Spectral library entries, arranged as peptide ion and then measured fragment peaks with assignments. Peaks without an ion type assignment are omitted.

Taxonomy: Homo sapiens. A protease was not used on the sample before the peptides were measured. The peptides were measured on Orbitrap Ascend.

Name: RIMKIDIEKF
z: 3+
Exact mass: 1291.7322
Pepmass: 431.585
(120.081 70) <Imm-F>
(166.087 20) <y1>
(201.123 14) <b3++>
(270.192 8) <b2>
(294.182 12) <y2>
(312.705 15) <b5-H2O++>
(321.710 14) <b5++>
(373.239 15) <a3>
(401.233 24) <b3>
(529.328 64) <b4>
(651.334 18) <y5>
(757.441 43) <b6>
(999.569 25) <b8>
(1127.664 20) <b9>
(1292.738 100) <prec>
//
Est. probability: 99%

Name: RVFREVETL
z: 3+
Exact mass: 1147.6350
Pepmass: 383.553
(120.081 14) <b2-NH3++>
(132.102 17) <y1>
(233.151 9) <y2>
(280.178 6) <b4++>
(336.184 4) <b5-NH3++>
(403.248 4) <b3>
(671.364 8) <b5-NH3>
(688.390 32) <b5>
(759.465 18) <a6>
(787.457 17) <b6>
(888.506 74) <a7>
(916.500 100) <b7>
(989.553 75) <a8>
(999.539 25) <b8-H2O>
(1017.547 28) <b8>
//
Est. probability: 99%